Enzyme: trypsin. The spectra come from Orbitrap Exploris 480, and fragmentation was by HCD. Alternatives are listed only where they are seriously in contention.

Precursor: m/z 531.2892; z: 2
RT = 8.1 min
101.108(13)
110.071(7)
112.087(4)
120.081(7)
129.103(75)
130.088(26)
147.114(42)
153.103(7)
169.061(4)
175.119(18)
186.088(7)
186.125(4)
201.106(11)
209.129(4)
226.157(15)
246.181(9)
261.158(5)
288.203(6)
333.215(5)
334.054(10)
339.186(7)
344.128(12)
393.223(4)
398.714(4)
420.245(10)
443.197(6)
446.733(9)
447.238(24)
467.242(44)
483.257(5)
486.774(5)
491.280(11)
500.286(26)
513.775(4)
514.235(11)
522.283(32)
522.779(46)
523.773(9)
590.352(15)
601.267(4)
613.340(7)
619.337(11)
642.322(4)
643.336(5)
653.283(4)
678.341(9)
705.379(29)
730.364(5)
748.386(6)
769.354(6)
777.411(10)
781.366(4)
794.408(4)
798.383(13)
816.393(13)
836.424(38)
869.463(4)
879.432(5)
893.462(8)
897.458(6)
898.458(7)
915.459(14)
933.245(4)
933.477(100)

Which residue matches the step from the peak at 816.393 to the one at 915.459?
gap=99.066; residue=valine (V); residue mass=99.068

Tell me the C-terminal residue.
Lysine, K.

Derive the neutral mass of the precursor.
1060.564 Da, where the mass equals 2 times (m/z − 1.00728).

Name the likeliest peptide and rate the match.
KPMDVASSVK - 99%

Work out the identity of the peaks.
mz,ion
147.114,y1
246.181,y2
333.215,y3
420.245,y4
491.280,y5
590.352,y6
705.379,y7
836.424,y8
933.477,y9
467.242,y9++
226.157,b2
642.322,b6
816.393,b8
915.459,b9
129.103,y1-H2O
130.088,y1-NH3
209.129,b2-NH3
339.186,b3-H2O
798.383,b8-H2O
897.458,b9-H2O
101.108,a1
522.283,p-H2O++
522.779,p-NH3++
344.128,int. PMD
443.197,int. PMDV
514.235,int. PMDVA
601.267,int. PMDVAS
898.458,b9-H2O M+1

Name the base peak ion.
The peak at m/z 933.477 belongs to y9, i.e. the last 9 residues (PMDVASSVK), charge 1+.